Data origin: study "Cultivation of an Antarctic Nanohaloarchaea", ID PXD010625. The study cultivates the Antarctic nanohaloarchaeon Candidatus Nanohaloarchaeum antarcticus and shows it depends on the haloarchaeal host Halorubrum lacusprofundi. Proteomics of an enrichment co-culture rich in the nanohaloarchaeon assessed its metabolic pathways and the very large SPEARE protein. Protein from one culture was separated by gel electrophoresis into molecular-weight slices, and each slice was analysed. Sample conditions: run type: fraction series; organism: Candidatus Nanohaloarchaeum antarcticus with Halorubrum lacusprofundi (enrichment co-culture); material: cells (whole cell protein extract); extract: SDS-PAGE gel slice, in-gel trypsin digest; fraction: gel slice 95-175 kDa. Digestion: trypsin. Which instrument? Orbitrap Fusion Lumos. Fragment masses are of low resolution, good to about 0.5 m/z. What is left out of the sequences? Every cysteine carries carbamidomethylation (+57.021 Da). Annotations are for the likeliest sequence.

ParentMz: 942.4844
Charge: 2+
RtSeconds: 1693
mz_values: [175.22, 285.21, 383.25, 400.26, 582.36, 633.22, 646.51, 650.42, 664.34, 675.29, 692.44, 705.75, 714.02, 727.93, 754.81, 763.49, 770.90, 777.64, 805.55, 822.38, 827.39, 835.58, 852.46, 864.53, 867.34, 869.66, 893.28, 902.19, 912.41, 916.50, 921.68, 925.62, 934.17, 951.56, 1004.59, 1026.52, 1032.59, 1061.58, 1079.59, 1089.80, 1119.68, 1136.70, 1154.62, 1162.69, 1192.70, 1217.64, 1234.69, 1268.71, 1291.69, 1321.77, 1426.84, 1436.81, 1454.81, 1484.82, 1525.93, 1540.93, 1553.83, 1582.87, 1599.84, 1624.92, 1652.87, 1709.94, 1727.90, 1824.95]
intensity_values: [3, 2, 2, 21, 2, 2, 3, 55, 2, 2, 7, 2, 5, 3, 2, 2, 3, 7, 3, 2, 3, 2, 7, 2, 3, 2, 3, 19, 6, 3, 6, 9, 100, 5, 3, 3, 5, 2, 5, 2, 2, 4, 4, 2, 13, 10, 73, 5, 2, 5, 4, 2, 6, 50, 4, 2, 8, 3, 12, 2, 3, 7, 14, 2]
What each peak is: {"b10": 1234.69, "y6": 650.42, "y13": 1484.82, "b3": 400.26, "y15": 1727.90, "y11": 1192.70, "y14": 1599.84, "b10-NH3": 1217.64, "b13": 1553.83, "b5": 692.44, "y8": 852.46, "b12": 1454.81, "b8": 1032.59, "y10": 1079.59, "y9": 951.56, "y12": 1321.77, "a12": 1426.84, "a13": 1525.93, "b12++": 727.93, "a8": 1004.59, "b7-NH3": 916.50, "b14": 1652.87, "b6": 805.55, "y1": 175.22, "y14-NH3": 1582.87, "b5-NH3": 675.29, "b3-NH3": 383.25, "b11": 1291.69, "b9": 1119.68, "b2": 285.21, "y10-H2O": 1061.58, "b12-H2O": 1436.81, "a5": 664.34, "a14": 1624.92}
Matches:
  RKDYELQVSDGYVVGR	confident
Chemical formula: C82H130N24O27; Monoisotopic mass: 1882.9537 Da; Intensity explained: 62%; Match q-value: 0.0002; Neutral mass: 1882.954 Da; Stretches of unproven order: none